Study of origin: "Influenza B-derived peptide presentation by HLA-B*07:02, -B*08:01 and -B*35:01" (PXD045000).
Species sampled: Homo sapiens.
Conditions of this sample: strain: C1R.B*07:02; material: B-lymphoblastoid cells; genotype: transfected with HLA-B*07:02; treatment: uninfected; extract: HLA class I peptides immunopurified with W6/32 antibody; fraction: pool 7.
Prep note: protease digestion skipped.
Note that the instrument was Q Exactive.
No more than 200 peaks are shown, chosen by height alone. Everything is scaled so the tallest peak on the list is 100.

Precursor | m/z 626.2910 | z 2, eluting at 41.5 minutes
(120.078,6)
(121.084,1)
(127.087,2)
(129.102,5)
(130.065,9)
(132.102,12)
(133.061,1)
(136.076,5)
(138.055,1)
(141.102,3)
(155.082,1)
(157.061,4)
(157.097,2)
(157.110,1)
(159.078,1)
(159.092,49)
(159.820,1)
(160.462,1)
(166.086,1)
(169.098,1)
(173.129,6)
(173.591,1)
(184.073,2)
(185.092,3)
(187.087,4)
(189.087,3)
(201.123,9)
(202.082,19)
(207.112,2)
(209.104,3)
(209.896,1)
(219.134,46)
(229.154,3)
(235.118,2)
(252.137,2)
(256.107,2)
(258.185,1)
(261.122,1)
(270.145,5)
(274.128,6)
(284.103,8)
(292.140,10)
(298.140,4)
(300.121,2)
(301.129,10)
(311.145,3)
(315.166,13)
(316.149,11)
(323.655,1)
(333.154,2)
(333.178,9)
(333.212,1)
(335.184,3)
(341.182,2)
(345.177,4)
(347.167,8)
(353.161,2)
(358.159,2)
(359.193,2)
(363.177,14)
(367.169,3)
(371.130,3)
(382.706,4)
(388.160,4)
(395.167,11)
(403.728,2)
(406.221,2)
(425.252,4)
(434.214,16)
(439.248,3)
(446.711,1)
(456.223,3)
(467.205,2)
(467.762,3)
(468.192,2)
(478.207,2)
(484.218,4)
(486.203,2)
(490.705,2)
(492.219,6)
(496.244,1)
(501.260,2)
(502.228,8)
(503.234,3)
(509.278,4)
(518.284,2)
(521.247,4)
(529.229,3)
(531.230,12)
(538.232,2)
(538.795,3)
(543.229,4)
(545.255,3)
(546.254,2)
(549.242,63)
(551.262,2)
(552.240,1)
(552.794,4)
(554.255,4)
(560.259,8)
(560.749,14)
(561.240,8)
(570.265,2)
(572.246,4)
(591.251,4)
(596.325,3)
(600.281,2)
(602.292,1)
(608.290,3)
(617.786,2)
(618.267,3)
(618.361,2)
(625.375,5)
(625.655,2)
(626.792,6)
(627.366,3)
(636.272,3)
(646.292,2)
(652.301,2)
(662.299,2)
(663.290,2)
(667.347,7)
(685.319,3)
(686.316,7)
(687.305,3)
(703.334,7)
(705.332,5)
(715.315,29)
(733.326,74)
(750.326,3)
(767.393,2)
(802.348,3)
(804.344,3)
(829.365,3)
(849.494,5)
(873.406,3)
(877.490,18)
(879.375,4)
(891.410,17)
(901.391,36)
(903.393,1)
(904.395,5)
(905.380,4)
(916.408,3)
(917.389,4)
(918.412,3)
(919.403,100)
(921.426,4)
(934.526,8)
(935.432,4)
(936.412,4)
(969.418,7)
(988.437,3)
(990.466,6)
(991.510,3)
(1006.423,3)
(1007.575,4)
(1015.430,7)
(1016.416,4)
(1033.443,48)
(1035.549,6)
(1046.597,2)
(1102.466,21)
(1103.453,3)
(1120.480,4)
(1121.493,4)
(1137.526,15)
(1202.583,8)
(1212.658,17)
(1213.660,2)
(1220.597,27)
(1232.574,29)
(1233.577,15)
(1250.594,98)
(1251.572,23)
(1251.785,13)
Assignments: 127.087 -> a2; 132.102 -> y1; 155.082 -> b2; 157.097 -> internal-PS-CO; 159.092 -> immonium W; 184.073 -> internal-NS-H2O; 185.092 -> internal-PS; 201.123 -> y2-H2O; 202.082 -> internal-NS; 209.104 -> internal-HA; 219.134 -> y2; 235.118 -> internal-PH; 274.128 -> b3-H2O; 292.140 -> b3; 300.121 -> internal-DPS; 301.129 -> internal-WN; 315.166 -> y3-H2O; 316.149 -> y3-NH3; 323.655 -> b7++; 333.178 -> y3; 335.184 -> a4; 358.159 -> b8-H2O++; 363.177 -> b4; 367.169 -> b8++; 388.160 -> internal-SWN; 395.167 -> internal-HAAD; 406.221 -> a5; 434.214 -> b5; 492.219 -> internal-PHAAD; 502.228 -> y4-NH3; 503.234 -> y4-NH3 isotope; 521.247 -> a6; 531.230 -> b6-H2O; 549.242 -> b6; 560.749 -> b11++; 572.246 -> internal-PSWNS; 646.292 -> b7; 686.316 -> y6-NH3; 703.334 -> y6; 705.332 -> a8; 715.315 -> b8-H2O; 733.326 -> b8; 891.410 -> a9; 901.391 -> b9-H2O; 919.403 -> b9; 1015.430 -> b10-H2O; 1016.416 -> b10-NH3; 1033.443 -> b10; 1102.466 -> b11-H2O; 1103.453 -> b11-NH3; 1120.480 -> b11; 1121.493 -> b11 isotope; 1251.572 -> p
Candidate: GPHAADPSWNSL (0.99)
Modified residues: none
Elemental formula: C55H78N16O18
Monoisotopic mass: 1250.5680 Da
Explained intensity: 56%
Bonds covered: 10 of 11
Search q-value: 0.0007
Source protein: Ankyrin repeat domain-containing protein 17 (ANKRD17, O75179)
Stretches of unproven order: G1-P2